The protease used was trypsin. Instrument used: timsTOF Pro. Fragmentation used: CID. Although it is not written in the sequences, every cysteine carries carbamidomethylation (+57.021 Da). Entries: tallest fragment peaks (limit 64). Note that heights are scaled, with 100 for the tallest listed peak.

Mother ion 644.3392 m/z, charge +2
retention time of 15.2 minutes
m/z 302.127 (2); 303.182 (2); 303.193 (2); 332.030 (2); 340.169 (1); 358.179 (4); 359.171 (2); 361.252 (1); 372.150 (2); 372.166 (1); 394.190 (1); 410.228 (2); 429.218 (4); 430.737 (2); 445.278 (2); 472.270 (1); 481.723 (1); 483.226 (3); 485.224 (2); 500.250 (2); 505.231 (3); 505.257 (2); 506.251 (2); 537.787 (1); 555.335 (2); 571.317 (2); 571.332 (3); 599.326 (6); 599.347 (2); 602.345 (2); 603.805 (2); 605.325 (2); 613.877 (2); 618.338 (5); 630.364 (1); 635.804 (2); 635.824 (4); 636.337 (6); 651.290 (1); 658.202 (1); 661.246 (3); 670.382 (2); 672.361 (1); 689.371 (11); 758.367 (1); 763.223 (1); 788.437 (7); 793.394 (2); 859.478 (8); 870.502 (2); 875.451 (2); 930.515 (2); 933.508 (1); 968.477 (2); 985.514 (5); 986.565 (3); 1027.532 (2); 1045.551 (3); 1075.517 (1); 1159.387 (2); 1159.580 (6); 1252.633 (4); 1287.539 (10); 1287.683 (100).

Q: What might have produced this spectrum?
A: KNDAAVALSDQR
Probability: 99%

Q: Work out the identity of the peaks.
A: 303.182 -> y2, 618.338 -> y5, 689.371 -> y6, 788.437 -> y7, 859.478 -> y8, 930.515 -> y9, 1045.551 -> y10, 1159.580 -> y11, 358.179 -> b3, 429.218 -> b4, 500.250 -> b5, 599.326 -> b6, 985.514 -> b10, 1027.532 -> y10-H2O, 340.169 -> b3-H2O, 483.226 -> b5-NH3, 968.477 -> b10-NH3, 571.332 -> a6, 635.824 -> prec-NH3^2+, 1287.683 -> prec

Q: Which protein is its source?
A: Lysine-specific demethylase REF6 (REF6, Q9STM3), residues 532 to 543; the same sequence is also encoded elsewhere (other genes: 3).

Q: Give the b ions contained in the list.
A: b3, b4, b5, b6 and b10.